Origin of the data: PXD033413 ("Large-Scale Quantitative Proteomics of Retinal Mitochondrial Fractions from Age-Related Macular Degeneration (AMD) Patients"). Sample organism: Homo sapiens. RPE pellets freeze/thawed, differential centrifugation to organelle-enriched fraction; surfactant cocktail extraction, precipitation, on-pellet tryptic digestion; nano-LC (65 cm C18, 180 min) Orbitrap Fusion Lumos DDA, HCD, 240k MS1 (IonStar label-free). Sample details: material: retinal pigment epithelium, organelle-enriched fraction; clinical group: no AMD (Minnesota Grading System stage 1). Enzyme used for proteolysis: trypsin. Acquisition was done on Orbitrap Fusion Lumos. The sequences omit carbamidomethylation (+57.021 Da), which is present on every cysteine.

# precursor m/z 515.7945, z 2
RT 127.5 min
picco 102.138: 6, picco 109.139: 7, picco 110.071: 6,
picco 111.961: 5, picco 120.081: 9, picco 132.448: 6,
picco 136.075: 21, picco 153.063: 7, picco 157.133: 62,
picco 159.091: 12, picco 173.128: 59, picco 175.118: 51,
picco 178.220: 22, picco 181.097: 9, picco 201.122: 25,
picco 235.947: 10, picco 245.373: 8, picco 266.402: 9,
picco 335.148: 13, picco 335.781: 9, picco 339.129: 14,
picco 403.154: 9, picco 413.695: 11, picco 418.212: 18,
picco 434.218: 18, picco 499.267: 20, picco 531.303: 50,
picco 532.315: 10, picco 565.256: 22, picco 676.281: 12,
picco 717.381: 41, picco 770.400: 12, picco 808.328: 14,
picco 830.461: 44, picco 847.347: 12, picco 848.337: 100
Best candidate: SILWIWGR
P(correct): 0.99
Modified residues: none | Elemental formula: C51H75N13O10 | Theoretical neutral mass: 1029.5760 Da | Precursor mass error: -1.5 ppm | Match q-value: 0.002 | Protein match: Tetratricopeptide repeat protein 17 (TTC17, Q96AE7) | Taxon: Homo sapiens | Observed mass: 1029.574 Da | Termini: one end was not made by the enzyme
Annotated peaks:
picco 102.138: 6 = unassigned, picco 109.139: 7 = unassigned, picco 110.071: 6 = unassigned,
picco 111.961: 5 = unassigned, picco 120.081: 9 = unassigned, picco 132.448: 6 = unassigned,
picco 136.075: 21 = unassigned, picco 153.063: 7 = unassigned, picco 157.133: 62 = unassigned,
picco 159.091: 12 = immonium W, picco 173.128: 59 = a2, picco 175.118: 51 = y1,
picco 178.220: 22 = unassigned, picco 181.097: 9 = unassigned, picco 201.122: 25 = b2,
picco 235.947: 10 = unassigned, picco 245.373: 8 = unassigned, picco 266.402: 9 = unassigned,
picco 335.148: 13 = unassigned, picco 335.781: 9 = unassigned, picco 339.129: 14 = unassigned,
picco 403.154: 9 = unassigned, picco 413.695: 11 = unassigned, picco 418.212: 18 = y3,
picco 434.218: 18 = unassigned, picco 499.267: 20 = unassigned, picco 531.303: 50 = y4,
picco 532.315: 10 = unassigned, picco 565.256: 22 = unassigned, picco 676.281: 12 = unassigned,
picco 717.381: 41 = y5, picco 770.400: 12 = unassigned, picco 808.328: 14 = unassigned,
picco 830.461: 44 = y6, picco 847.347: 12 = unassigned, picco 848.337: 100 = unassigned